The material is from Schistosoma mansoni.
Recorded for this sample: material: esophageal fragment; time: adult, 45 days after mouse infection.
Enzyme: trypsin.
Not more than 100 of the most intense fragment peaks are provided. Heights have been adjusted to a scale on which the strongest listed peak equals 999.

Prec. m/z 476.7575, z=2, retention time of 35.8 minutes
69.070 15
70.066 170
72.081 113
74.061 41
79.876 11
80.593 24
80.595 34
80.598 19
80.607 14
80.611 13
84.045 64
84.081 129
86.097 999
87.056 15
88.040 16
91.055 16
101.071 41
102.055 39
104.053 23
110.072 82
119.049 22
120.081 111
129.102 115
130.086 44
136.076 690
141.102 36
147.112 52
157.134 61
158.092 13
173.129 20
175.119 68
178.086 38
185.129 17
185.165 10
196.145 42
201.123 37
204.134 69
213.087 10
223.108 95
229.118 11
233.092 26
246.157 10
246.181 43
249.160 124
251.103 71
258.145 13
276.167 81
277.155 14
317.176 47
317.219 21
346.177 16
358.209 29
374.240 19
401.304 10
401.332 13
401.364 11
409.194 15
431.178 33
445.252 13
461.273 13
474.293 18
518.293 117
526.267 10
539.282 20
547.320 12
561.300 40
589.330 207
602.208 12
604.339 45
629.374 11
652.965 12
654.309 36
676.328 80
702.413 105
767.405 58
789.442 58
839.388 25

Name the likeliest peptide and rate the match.
YSLAGSGLGK
Confidence in the match: almost certain
Could also be: none

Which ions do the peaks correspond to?
immonium L/I = 86.097 | immonium Y = 136.076 | y7 = 589.330 | immonium K-NH3 = 84.081 | y6 = 518.293 | y1-H2O = 129.102 | y8 = 702.413 | a2 = 223.108 | b2 = 251.103 | y2 = 204.134 | int LA-CO = 157.134 | y9 = 789.442 | y1 = 147.112 | y1-NH3 = 130.086 | int SL = 201.123 | b2-H2O = 233.092 | y3 = 317.219 | int SL-CO = 173.129 | y4 = 374.240 | int LA = 185.129 | b3-H2O = 346.177 | int SGL = 258.145 | y5 = 461.273

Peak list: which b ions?
b2.

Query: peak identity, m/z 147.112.
m/z 147.112: y1, the last residue (K), charge 1+.

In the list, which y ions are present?
y1, y2, y3, y4, y5, y6, y7, y8 and y9.